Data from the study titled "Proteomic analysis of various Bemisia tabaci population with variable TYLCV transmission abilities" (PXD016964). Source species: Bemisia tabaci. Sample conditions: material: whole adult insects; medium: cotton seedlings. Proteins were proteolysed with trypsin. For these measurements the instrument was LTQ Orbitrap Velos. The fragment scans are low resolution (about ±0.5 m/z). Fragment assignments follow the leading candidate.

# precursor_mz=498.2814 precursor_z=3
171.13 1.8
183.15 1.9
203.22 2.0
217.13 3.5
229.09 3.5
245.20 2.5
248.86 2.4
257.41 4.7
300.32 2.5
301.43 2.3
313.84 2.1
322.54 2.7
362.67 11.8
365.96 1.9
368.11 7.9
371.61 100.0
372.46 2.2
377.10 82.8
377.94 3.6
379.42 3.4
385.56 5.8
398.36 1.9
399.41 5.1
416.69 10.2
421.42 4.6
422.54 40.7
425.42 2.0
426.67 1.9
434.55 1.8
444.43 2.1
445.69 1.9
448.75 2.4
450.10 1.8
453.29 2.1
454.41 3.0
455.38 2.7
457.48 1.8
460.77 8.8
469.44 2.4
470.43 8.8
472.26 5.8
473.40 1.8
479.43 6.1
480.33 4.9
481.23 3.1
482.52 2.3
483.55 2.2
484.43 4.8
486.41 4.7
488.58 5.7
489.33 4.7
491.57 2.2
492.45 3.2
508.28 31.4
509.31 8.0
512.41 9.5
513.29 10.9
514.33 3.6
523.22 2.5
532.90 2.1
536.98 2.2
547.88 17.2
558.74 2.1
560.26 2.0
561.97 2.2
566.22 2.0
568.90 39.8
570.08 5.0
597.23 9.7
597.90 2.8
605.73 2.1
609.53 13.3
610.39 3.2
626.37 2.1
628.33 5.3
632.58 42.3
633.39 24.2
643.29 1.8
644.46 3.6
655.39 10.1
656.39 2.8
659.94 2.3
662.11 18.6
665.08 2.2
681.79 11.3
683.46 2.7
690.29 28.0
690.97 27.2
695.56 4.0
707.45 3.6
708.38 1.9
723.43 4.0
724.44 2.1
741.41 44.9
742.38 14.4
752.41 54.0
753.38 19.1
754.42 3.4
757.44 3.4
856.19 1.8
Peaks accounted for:
| m/z | ion |
|---|---|
| 508.28 | y4 |
| 655.39 | y5 +F |
| 752.41 | y6 +P |
| 377.10 | y6 2+ |
| 512.41 | y8 2+ +RD |
| 568.90 | y9 2+ +L |
| 632.58 | y10 2+ +K |
| 422.54 | y10 3+ |
| 690.29 | y11 2+ +D |
| 460.77 | y11 3+ |
| 229.09 | b2 +LD |
| 470.43 | b4 +KL |
| 626.37 | b5 +R |
| 741.41 | b6 +D |
| 371.61 | b6 2+ |
| 453.29 | b4-NH3 |
| 362.67 | b6-NH3 2+ or b6-H2O 2+ |
| 509.31 | y4 13C |
| 656.39 | y5 13C |
| 742.38 | b6 13C |
| 753.38 | y6 13C |
Interpretation: LDKLRDPFSVFR, probability 0.99
Formula: C69H109N19O18
Calculated monoisotopic mass: 1491.8198 Da
Precursor error: +1.7 ppm
Share of listed intensity explained: 61%
Backbone bonds with an ion: 8 of 11
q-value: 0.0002
Neutral mass: 1491.822 Da